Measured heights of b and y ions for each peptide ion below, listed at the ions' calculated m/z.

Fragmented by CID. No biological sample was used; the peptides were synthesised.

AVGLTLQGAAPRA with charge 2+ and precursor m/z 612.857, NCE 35
228.134	4	b3
341.218	7	b4
343.209	100	y3
414.246	77	y4
442.266	10	b5
442.751	3	y9^2
485.283	10	y5
499.293	4	y10^2
527.804	18	y11^2
542.305	44	y6
555.350	23	b6
568.333	19	b12^2
577.338	7	y12^2
670.363	29	y7
683.409	19	b7
740.430	4	b8
783.447	21	y8
811.467	42	b9
882.504	51	b10
884.495	38	y9
979.557	1	b11
1054.600	8	y11

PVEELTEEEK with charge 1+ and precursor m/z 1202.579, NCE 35
405.198	3	y3
455.214	56	b4
534.241	18	y4
568.298	42	b5
635.288	56	y5
669.345	31	b6
748.372	56	y6
798.388	61	b7
877.415	57	y7
927.431	100	b8
1006.458	44	y8
1056.473	96	b9
1105.526	10	y9

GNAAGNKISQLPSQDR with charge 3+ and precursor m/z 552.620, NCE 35
172.072	3	b2
243.109	6	b3
301.648	28	y5^2
314.146	5	b4
358.190	6	y6^2
371.167	2	b5
407.214	1	b9^2
418.204	2	y3
422.220	3	y7^2
465.736	5	y8^2
471.244	11	b10^2
485.210	2	b6
505.237	10	y4
522.278	7	y9^2
527.786	56	b11^2
576.312	1	b12^2
586.325	2	y10^2
602.289	100	y5
613.305	3	b7
619.828	2	b13^2
643.347	2	y11^2
671.857	41	y12^2
683.857	1	b14^2
707.376	22	y13^2
715.373	8	y6
726.389	4	b8
741.371	4	b15^2
742.894	27	y14^2
813.421	3	b9
843.432	2	y7
930.464	3	y8
941.480	4	b10
1054.564	10	b11

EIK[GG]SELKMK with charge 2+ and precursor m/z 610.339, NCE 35
243.134	8	b2
260.170	8	y4^2
278.153	35	y2
406.248	21	y3
407.719	6	b6^2
471.766	4	b7^2
485.272	30	b3
489.276	92	y7^2
519.332	40	y4
537.287	4	b8^2
545.818	19	y8^2
572.304	72	b4
648.375	18	y5
701.346	5	b5
735.407	100	y6
814.430	8	b6
942.525	8	b7
977.545	24	y7
1073.566	18	b8

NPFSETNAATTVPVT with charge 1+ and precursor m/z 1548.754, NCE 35
676.294	6	b6
790.337	6	b7
861.374	8	b8
932.411	11	b9
974.515	4	y10
1033.458	13	b10
1134.506	9	b11
1233.575	100	b12
1330.627	28	b13
1429.696	77	b14
1434.711	2	y14

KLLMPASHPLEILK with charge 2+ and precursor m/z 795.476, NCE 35
260.197	1	y2
355.270	3	b3
373.281	5	y3
468.779	6	y8^2
486.311	23	b4
502.324	2	y4
544.818	1	b10^2
552.824	18	y10^2
609.339	15	b11^2
615.408	1	y5
618.344	5	y11^2
654.401	2	b6
665.881	16	b12^2
674.886	10	y12^2
712.460	14	y6
722.423	22	b13^2
731.429	22	y13^2
741.433	5	b7
849.519	6	y7
878.492	11	b8
936.551	5	y8
1007.588	3	y9
1088.629	2	b10
1104.641	100	y10
1217.671	5	b11
1235.682	15	y11
1330.755	6	b12
1348.766	5	y12
1443.839	4	b13
1461.850	2	y13

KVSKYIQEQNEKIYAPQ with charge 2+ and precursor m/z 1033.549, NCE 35
443.298	2	b4
606.361	1	b5
719.445	12	b6
738.396	1	b12^2
794.938	3	b13^2
847.504	5	b7
848.451	1	y7
876.470	40	b14^2
911.989	100	b15^2
919.968	3	y15^2
960.515	10	b16^2
962.494	1	y8
969.502	10	y16^2
976.546	9	b8
1090.553	2	y9
1104.605	6	b9
1218.648	1	b10
1219.595	2	y10
1347.654	8	y11
1460.738	3	y12
1475.785	4	b12
1588.869	5	b13
1623.801	2	y13
1751.896	4	y14
1822.970	18	b15

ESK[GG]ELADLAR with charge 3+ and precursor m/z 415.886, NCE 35
175.119	2	y1
180.124	2	y3^2
237.637	10	y4^2
246.156	26	y2
273.156	23	y5^2
329.698	15	y6^2
351.177	2	b5^2
359.240	25	y3
386.695	5	b6^2
444.209	1	b7^2
474.267	100	y4
500.751	2	b8^2
515.288	4	y8^2
545.304	40	y5
658.388	2	y6

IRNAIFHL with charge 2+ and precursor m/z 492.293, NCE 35
269.161	19	y2
270.192	3	b2
284.682	6	b5^2
384.235	1	b3
416.229	11	y3
426.746	100	b7^2
435.751	61	y7^2
455.272	3	b4
529.313	2	y4
568.357	23	b5
714.393	5	y6
715.425	71	b6
852.484	4	b7

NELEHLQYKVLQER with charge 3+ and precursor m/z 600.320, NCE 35
175.119	2	y1
244.093	1	b2
273.156	1	y4^2
304.162	12	y2
322.690	2	y5^2
386.737	1	y6^2
432.220	47	y3
432.714	8	b7^2
468.269	2	y7^2
486.219	2	b4
514.246	1	b8^2
532.298	2	y8^2
545.304	100	y4
578.293	22	b9^2
588.840	24	y9^2
623.278	1	b5
627.828	12	b10^2
644.373	73	y5
657.370	1	y10^2
684.370	13	b11^2
721.891	2	y11^2
748.399	5	b12^2
772.468	1	y6
812.920	3	b13^2
842.954	2	y13^2

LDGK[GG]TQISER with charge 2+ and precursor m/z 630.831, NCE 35
229.118	2	b2
286.140	2	b3
304.162	7	y2
391.194	80	y3
479.254	4	b8^2
488.265	11	y7^2
504.278	30	y4
516.775	100	y8^2
528.278	33	b4
574.289	43	y9^2
733.384	81	y6
757.384	16	b6
870.468	33	b7
957.500	4	b8
975.522	2	y7
1032.543	5	y8
1086.543	8	b9
1147.570	2	y9

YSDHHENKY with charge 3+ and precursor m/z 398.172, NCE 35
182.081	6	y1
251.103	9	b2
320.627	8	b5^2
345.664	11	y5^2
366.130	9	b3
385.149	3	b6^2
414.193	36	y6^2
424.219	8	y3
471.707	35	y7^2
503.188	3	b4
506.218	53	b8^2
515.223	100	y8^2
553.262	3	y4
690.321	2	y5

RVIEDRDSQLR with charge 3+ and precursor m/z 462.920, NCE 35
175.119	8	y1
256.177	1	b2
288.203	3	y2
369.261	6	b3
385.219	9	b6^2
387.714	72	y6^2
416.262	4	y3
442.733	19	b7^2
445.228	100	y7^2
486.249	4	b8^2
498.303	35	b4
503.294	14	y4
550.278	14	b9^2
566.291	9	y9^2
606.820	15	b10^2
613.330	24	b5
615.826	18	y10^2
618.321	9	y5